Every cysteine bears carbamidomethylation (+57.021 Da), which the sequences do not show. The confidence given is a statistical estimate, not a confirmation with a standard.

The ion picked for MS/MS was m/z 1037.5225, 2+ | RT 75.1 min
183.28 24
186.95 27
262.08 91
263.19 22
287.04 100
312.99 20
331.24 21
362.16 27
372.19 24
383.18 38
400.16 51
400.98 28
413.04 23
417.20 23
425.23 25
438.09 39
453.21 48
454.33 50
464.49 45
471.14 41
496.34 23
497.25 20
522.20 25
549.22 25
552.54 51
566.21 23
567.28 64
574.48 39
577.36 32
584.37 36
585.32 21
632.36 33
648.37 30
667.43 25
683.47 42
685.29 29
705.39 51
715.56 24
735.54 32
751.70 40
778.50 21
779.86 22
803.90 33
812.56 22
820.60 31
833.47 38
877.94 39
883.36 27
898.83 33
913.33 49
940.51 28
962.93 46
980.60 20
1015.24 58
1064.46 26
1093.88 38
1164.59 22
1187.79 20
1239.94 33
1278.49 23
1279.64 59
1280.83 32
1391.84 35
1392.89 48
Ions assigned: 262.08 y2 +SR | 464.49 y4 +SD | 577.36 y5 +L | 648.37 y6 +A | 705.39 y7 +G | 833.47 y9 +GA | 1164.59 y12 +TTE | 1278.49 y13 +N | 1391.84 y14 +I | 980.60 y20²⁺ | 287.04 b3 +NGD | 400.16 b4 +I | 471.14 b5 +A | 584.37 b6 +L | 683.47 b7 +V | 383.18 b4-NH3 | 453.21 b5-H2O | 454.33 b5-NH3 | 566.21 b6-H2O | 567.28 b6-NH3 | 778.50 b8-H2O | 372.19 a4
Putative peptide: NGDIALVINTTEGAGALSDSR (confident, 99%)
Mods: none; Mass error: -1.6 ppm; Share of listed intensity explained: 41%; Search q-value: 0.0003; Neutral mass: 2073.030 Da; Order not shown by the fragments: G2-D3, T10-E12, G13-A14, S18-D19, S20-R21

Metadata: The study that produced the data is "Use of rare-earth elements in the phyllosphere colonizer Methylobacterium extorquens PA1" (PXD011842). The sample material stems from Methylorubrum extorquens PA1. Sample conditions: strain: PA1; material: bacterial cells. The digest was prepared with trypsin. Instrument = Orbitrap Fusion; fragmentation = HCD. Low-resolution MS/MS; allow 0.5 m/z on fragment masses.